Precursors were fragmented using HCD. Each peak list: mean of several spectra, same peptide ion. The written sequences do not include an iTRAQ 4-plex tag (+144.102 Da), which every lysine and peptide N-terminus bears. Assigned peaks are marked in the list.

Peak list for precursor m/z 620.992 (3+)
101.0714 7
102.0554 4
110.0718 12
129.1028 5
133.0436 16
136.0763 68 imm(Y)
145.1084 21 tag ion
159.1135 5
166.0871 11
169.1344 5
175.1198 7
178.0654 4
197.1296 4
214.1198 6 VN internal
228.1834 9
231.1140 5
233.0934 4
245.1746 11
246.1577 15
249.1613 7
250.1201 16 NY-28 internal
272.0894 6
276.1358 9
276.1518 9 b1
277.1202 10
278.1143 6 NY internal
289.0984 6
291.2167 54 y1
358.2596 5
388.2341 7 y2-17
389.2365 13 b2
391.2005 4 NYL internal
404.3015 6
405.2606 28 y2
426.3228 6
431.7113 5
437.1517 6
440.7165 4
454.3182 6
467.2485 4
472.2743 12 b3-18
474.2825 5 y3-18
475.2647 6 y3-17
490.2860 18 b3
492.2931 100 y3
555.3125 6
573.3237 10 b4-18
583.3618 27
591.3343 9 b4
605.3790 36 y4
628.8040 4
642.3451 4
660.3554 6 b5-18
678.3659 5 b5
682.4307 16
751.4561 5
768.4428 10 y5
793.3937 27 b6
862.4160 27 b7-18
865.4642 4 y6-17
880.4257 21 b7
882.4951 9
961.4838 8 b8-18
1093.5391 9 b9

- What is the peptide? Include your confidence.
  MLTTSDSVNYLSNK [0.99]

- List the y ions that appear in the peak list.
  y1, y2, y3, y4 and y5.

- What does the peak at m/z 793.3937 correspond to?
  The ion at m/z 793.3937 is b6, corresponding to the first 6 residues (MLTTSD), charge 1+.